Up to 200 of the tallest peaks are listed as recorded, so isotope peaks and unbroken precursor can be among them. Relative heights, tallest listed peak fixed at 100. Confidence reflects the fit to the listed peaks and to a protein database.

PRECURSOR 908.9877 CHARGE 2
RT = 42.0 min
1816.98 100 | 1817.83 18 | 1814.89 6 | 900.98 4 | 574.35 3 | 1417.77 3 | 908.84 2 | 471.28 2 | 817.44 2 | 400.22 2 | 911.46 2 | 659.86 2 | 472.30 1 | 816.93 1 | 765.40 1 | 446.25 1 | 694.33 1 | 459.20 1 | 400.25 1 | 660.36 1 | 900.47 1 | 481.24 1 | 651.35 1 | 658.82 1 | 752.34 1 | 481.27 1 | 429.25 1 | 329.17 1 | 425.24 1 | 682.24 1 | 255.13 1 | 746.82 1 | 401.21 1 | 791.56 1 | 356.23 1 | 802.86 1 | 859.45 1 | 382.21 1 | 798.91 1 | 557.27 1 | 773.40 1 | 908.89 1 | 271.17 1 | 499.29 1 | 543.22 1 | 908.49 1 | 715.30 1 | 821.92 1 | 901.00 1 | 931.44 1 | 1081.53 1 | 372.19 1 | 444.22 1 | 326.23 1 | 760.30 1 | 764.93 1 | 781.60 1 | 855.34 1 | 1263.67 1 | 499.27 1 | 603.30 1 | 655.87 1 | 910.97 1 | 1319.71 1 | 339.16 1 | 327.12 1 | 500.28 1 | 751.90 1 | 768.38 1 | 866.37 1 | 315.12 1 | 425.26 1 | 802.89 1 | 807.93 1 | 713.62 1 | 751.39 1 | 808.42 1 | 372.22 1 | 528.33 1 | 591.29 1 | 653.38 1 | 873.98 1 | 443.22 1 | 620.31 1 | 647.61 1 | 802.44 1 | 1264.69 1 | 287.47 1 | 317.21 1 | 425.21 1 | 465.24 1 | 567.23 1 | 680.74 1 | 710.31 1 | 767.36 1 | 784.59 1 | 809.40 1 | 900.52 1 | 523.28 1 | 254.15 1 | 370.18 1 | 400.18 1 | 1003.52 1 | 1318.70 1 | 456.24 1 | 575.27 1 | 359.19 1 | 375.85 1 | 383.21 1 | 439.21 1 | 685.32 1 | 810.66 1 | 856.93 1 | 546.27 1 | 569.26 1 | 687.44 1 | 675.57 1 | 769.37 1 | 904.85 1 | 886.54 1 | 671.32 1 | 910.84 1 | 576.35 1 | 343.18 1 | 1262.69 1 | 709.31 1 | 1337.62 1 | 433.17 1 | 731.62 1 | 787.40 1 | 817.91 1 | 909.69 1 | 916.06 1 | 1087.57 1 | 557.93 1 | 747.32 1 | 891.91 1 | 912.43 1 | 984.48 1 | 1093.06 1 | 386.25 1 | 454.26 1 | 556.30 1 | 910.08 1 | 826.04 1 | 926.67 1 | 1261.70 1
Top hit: ALSQVGPYDAQLKELGK
Match confidence: highly likely, 90%
Modified residues: none
Monoisotopic mass: 1815.9731 Da
Precursor error: -6.7 ppm
Backbone bonds with an ion: 10 of 16
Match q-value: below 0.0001
Measured neutral mass: 1815.961 Da
Residues whose order the peaks leave open: A1-L2, P7-D9, A10-Q11, L15-K17
Fragment ions: {"254.15": "b3-H2O", "317.21": "y3", "382.21": "b4-H2O", "383.21": "b4-H2O isotope", "400.22": "b4", "446.25": "y4", "481.27": "b5-H2O", "499.29": "b5", "556.30": "b6", "574.35": "y5", "651.35": "y12-NH3 2+", "659.86": "y12 2+", "660.36": "y12 2+ isotope", "687.44": "y6", "773.40": "y14 2+", "798.91": "b15-NH3 2+", "807.93": "y15-H2O 2+", "808.42": "y15-NH3 2+", "816.93": "y15 2+", "886.54": "y8", "900.47": "precursor-NH3 2+", "931.44": "b9", "984.48": "b10-H2O", "1318.70": "y12", "1319.71": "y12 isotope", "1417.77": "y13", "1816.98": "precursor"}

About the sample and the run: Protease for the digest: trypsin.